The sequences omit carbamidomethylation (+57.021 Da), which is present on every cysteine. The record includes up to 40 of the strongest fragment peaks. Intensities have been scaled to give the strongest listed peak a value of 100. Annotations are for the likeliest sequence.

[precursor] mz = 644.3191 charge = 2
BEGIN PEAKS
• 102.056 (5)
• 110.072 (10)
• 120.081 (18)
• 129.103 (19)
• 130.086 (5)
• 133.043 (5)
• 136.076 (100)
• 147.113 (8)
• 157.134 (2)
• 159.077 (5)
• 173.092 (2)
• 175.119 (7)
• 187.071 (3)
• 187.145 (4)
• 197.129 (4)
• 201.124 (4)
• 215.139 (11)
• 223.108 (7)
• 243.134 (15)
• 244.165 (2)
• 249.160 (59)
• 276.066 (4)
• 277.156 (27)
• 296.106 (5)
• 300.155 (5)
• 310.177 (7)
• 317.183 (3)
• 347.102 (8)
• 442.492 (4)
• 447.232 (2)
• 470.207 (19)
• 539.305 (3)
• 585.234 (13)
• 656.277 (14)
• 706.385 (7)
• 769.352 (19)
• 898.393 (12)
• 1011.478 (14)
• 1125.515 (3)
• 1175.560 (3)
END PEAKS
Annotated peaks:
y1: 147.113
y2: 310.177
y3: 470.207
y4: 585.234
y5: 656.277
y6: 769.352
y7: 898.393
y8: 1011.478
b2: 277.156
y1-H2O: 129.103
y1-NH3: 130.086
a2: 249.160
AD-CO internal: 159.077
AD internal: 187.071
LE-CO internal: 215.139
LE internal: 243.134
DC internal: 276.066
LAD internal: 300.155
ADC internal: 347.102
imm(E): 102.056
imm(C(cam)): 133.043
imm(Y): 136.076
Sequences that fit:
- IYLELADCYK [0.99]
Mods: only the fixed ones; Molecular formula: C59H90N12O18S; Precursor mass error: +1.5 ppm; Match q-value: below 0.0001; From protein: Tetratricopeptide repeat protein (FUT82_09805, A0A0B7GSI5); Residues whose order the peaks leave open: I1-Y2

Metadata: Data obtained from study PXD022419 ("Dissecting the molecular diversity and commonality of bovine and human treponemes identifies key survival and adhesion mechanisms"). Conditions of this sample: material: cell pellet. The digestion used trypsin. The instrument in this experiment was Q Exactive.